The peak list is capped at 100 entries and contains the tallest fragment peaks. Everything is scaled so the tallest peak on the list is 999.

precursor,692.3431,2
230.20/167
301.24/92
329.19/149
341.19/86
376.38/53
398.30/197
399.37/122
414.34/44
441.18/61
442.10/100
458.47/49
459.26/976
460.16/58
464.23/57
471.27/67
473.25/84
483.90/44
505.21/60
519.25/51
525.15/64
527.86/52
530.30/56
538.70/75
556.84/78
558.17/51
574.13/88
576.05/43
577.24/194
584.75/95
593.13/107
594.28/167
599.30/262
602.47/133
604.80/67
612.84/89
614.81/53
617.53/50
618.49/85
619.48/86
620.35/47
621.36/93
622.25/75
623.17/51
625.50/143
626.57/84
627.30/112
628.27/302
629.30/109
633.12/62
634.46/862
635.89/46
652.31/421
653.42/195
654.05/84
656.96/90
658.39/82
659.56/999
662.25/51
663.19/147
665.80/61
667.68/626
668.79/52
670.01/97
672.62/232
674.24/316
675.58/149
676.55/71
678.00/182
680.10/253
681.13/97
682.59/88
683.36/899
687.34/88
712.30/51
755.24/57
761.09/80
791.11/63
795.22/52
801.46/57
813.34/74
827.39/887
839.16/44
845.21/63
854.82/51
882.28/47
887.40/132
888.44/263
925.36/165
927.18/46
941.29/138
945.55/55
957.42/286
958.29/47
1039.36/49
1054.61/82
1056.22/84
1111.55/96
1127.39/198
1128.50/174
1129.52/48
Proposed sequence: (tmt)-VGSGS(ph)LDNLGR
Posterior probability: 0.95
Modified residues: a TMT 6/10/11-plex tag on the N-terminus and phosphorylation on S5
Chemical formula: C51[13C]4H96N16[15N]O22P
Precursor mass error: -3.0 ppm
Share of listed intensity explained: 30%
Bond coverage: 7 of 10
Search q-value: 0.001
From protein: Liprin-alpha-1 (PPFIA1, Q13136)
Location: 664-674
Taxon: Homo sapiens
Precursor neutral mass: 1382.672 Da
Stretches of unproven order: G2-S3, L9-R11
Annotated peaks: 301.24 a1, 329.19 b1, 441.18 y4-H2O, 459.26 y4, 460.16 y4 M+1, 473.25 b3, 530.30 b4, 574.13 y5, 599.30 b5-H3PO4, 683.36 parent-H2O++, 687.34 y6, 712.30 b6-H3PO4, 813.34 y8-H3PO4, 827.39 b7-H3PO4, 925.36 b7, 957.42 y10-H3PO4, 958.29 y10-H3PO4 M+1, 1039.36 b8, 1054.61 b9-H3PO4, 1111.55 b10-H3PO4

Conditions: Species: Homo sapiens. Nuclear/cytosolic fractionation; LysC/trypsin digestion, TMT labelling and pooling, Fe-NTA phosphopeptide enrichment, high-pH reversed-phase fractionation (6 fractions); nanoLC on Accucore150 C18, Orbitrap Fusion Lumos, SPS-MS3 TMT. Experimental condition: strain: HEK293T; material: cells; extract: phosphopeptide enrichment (Fe-NTA); fraction: 4. Proteins were proteolysed with trypsin. Tandem mass spectra were obtained on Orbitrap Fusion Lumos by means of CID fragmentation. Fragments were measured at unit resolution, so match them within 0.5 m/z.